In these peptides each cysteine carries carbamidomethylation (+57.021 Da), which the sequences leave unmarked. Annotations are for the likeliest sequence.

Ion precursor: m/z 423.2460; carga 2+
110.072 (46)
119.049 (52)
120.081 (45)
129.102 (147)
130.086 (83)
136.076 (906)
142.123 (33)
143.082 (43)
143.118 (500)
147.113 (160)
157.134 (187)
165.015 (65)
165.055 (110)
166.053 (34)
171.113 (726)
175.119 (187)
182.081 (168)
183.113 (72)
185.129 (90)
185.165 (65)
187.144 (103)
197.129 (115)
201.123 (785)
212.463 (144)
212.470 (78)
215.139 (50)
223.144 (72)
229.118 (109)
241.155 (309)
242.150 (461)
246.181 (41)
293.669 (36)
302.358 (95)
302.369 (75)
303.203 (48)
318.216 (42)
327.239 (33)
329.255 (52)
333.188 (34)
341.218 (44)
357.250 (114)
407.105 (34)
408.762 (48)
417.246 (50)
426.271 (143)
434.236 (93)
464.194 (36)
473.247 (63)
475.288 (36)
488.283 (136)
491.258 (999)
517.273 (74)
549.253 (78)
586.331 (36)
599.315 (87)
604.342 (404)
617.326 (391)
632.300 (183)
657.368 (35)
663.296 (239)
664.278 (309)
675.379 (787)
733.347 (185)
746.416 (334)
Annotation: 175.119 is y1 +R; 333.188 is y3 +AS; 434.236 is y4 +T; 491.258 is y5 +G; 604.342 is y6 +L; 675.379 is y7 +A; 746.416 is y8 +A; 171.113 is b2 +VA; 242.150 is b3 +A; 473.247 is y5-H2O; 586.331 is y6-H2O; 293.669 is y6-H2O++; 657.368 is y7-H2O; 143.118 is a2; 143.082 is int. AA; 157.134 is int. AL-CO; 185.129 is int. AL
Top hit: VAALGTASR (confidence 0.99)
Mods: none
Chemical formula: C35H64N12O12
Theoretical neutral mass: 844.4767 Da
Error: +0.9 ppm
Intensity explained: 44%
Bond coverage: 7 of 8
Neutral mass: 844.477 Da
Stretches of unproven order: A7-S8

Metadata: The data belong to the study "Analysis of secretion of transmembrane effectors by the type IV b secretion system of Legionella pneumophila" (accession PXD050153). This one is from Legionella pneumophila. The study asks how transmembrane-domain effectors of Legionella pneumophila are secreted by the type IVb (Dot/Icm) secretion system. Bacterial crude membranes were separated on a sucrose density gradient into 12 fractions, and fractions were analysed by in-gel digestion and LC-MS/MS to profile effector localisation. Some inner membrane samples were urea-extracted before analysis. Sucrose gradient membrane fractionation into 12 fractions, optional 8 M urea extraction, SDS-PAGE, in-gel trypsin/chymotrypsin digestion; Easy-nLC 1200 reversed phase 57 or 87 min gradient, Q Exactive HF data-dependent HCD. The proteins were cleaved with trypsin. Peptide fragmentation: HCD.